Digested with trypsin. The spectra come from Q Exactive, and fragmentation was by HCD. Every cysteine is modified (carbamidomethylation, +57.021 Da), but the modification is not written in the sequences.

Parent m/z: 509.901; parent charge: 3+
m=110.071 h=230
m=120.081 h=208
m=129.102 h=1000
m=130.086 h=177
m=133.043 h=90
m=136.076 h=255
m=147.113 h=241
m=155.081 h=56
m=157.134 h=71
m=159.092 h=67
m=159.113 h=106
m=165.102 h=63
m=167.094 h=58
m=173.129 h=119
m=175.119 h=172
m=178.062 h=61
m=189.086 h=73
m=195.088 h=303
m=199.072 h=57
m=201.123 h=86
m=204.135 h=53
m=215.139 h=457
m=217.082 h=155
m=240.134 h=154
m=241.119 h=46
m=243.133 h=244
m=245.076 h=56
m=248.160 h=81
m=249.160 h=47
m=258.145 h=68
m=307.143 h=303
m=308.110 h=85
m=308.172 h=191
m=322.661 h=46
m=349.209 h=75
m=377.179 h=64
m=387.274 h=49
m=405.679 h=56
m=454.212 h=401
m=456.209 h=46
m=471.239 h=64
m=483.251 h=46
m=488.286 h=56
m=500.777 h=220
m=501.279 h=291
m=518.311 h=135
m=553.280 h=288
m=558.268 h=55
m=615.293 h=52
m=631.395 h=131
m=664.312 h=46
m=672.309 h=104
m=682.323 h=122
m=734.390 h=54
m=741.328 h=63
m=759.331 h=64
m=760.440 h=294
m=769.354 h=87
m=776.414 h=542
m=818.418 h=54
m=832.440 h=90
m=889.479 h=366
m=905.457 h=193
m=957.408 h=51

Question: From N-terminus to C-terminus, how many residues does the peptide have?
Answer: It contains 14 residues.

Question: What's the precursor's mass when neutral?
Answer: Applying (m/z − 1.00728) × 3 yields 1526.681 Da.

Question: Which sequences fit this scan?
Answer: GHIYSGGSSEVFCK, 99%

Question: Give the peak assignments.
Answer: imm(H) = 110.071, imm(F) = 120.081, y1-H2O = 129.102, y1-NH3 = 130.086, imm(C(cam)) = 133.043, imm(Y) = 136.076, y1 = 147.113, a2 = 167.094, b2 = 195.088, y2 = 307.143, b3 = 308.172, y3 = 454.212, b4 = 471.239, y4 = 553.280, b5 = 558.268, b6 = 615.293, y5-H2O = 664.312, b7 = 672.309, y5 = 682.323, b8-H2O = 741.328, y6 = 769.354, b10-H2O = 957.408
Looks chimeric with: KEEIMVIR (2+), giving y1 = 175.119, b2 = 258.145, y3 = 387.274, y4 = 518.311, y5 = 631.395, y6 = 760.440, y7 = 889.479